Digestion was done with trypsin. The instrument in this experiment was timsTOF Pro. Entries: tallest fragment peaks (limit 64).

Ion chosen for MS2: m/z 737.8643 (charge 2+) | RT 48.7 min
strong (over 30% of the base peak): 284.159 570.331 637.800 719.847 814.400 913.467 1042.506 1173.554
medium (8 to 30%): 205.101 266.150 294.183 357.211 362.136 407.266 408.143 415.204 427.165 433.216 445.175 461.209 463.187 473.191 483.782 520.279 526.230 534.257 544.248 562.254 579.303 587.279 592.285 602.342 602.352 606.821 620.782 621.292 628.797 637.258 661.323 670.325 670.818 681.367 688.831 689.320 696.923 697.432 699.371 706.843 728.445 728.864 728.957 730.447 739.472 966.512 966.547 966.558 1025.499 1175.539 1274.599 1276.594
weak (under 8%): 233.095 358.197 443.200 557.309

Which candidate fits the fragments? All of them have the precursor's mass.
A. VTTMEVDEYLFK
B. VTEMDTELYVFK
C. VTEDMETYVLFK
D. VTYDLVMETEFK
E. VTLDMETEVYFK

VTTMEVDEYLFK, candidate A. Count of matched b and y ions: 14 for A, 4 for B, 4 for C, 3 for D and 4 for E.

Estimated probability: 0.99
Fragment matches:
- 1042.506: y(8)
- 814.400: y(6)
- 913.467: y(7)
- 284.159: b(3)-H2O
- 570.331: y(4)
- 1173.554: y(9)
- 637.800: y(10) 2+
- 463.187: int TTME
- 628.797: y(10)-H2O 2+
- 407.266: y(3)
- 728.864: prec-H2O 2+
- 1274.599: y(10)
- 699.371: y(5)
- 562.254: b(5)
- 294.183: y(2)
- 534.257: a(5)
- 587.279: y(9) 2+
- 681.367: y(5)-H2O
- 362.136: int TME
- 433.216: b(4)
- 461.209: int TMEV
- 415.204: b(4)-H2O
- 473.191: int EVDE
- 544.248: b(5)-H2O
- 408.143: int DEY
- 205.101: int TM-CO
- 661.323: b(6)
- 233.095: int TM